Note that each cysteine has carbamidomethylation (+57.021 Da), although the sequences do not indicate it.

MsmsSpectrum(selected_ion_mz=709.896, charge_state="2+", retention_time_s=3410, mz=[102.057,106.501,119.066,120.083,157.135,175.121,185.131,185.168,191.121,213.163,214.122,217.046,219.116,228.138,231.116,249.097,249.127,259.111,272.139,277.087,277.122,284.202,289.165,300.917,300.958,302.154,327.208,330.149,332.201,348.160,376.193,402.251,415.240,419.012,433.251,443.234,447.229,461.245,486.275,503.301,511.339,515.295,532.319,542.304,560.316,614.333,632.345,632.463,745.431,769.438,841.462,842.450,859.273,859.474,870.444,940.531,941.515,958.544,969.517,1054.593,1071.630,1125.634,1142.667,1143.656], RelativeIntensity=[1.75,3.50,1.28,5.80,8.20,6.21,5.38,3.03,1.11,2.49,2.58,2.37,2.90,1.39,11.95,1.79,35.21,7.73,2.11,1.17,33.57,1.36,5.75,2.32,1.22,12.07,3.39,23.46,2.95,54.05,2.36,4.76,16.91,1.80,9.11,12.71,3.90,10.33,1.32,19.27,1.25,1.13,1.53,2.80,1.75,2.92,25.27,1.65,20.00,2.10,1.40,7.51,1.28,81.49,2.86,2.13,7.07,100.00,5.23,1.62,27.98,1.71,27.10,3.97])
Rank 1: EFAIVNLETLNR
Estimated confidence: 99%
Molecular formula: C63H103N17O20
Theoretical neutral mass: 1417.7565 Da
Cleavages seen: 10 of 11
Protein's organism: Carnobacterium divergens
Precursor neutral mass: 1417.777 Da
Residues whose order the peaks leave open: E1-F2
Identified fragments: a1 (102.057) | Imm-F (120.083) | internal AI-CO (157.135) | y1 (175.121) | internal AI (185.131) | internal IV-CO (185.168) | internal FA-CO (191.121) | internal IV (213.163) | internal VN (214.122) | internal FA (219.116) | internal NL (228.138) | a2 (249.127) | b2-H2O (259.111) | y2-NH3 (272.139) | b2 (277.122) | internal AIV (284.202) | y2 (289.165) | internal IVN (327.208) | b3-H2O (330.149) | internal FAI (332.201) | b3 (348.160) | y3 (402.251) | a4 (433.251) | b4-H2O (443.234) | b4 (461.245) | y4-NH3 (486.275) | y4 (503.301) | a5 (532.319) | b5-H2O (542.304) | b5 (560.316) | y5-H2O (614.333) | y5 (632.345) | y6 (745.431) | b7-H2O (769.438) | y7-H2O (841.462) | y7-NH3 (842.450) | y7 (859.474) | y8-H2O (940.531) | y8-NH3 (941.515) | y8 (958.544) | y9 (1071.630) | y10-NH3 (1125.634) | y10 (1142.667)

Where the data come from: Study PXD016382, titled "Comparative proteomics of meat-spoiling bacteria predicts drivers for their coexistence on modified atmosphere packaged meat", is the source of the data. The sample: material: bacterial cells; medium: meat simulation medium; time: exponential growth phase. The peptides come from proteins digested with trypsin. Precursors were fragmented using HCD; instrument: Q Exactive HF-X.